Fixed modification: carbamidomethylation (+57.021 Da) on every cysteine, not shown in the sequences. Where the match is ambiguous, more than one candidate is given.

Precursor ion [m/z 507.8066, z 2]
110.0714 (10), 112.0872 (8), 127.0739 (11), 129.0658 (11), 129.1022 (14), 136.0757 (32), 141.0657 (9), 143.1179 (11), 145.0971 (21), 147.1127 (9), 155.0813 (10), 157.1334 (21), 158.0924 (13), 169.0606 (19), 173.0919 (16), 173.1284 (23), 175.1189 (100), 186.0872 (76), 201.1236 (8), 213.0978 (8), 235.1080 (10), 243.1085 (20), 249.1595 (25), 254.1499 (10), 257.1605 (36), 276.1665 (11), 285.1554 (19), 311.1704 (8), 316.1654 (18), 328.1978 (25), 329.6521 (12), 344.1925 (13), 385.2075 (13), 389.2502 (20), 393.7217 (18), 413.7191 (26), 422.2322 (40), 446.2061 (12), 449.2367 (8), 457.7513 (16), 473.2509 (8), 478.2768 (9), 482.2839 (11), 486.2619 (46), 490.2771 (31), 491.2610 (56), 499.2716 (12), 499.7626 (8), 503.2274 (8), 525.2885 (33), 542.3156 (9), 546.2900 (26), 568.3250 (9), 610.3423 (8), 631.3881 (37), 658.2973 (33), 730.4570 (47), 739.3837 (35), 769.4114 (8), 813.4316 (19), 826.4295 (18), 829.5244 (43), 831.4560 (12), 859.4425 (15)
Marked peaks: 175.1189 -> y1 | 276.1665 -> y2 | 389.2502 -> y3 | 631.3881 -> y4 | 730.4570 -> y5 | 829.5244 -> y6 | 186.0872 -> b2 | 285.1554 -> b3 | 169.0606 -> b2-NH3 | 158.0924 -> a2 | 257.1605 -> a3 | 112.0872 -> Imm-R-NH3
Best candidate: GQVVK[GG]ITR, high
PTMs: a diglycine remnant of ubiquitin on K5
Monoisotopic mass: 1013.5982 Da
Intensity explained: 32%
Bond coverage: 6 of 7
From protein: DNA-directed RNA polymerases I, II, and III subunit RPABC1 (A0A0F7SVQ6)
Position in protein: 185-192
Protein's organism: Phaffia rhodozyma
Stretches of unproven order: G1-Q2

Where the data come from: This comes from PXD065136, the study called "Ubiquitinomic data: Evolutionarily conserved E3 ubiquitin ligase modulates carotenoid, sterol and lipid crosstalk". The origin of the sample is Phaffia rhodozyma. Sample details: strain: CBS 6938; material: cells; time: 12 h culture; extract: K-ε-GG ubiquitin remnant peptide enrichment. Protein digestion was performed with trypsin. Precursors were fragmented using HCD; instrument: Q Exactive HF-X.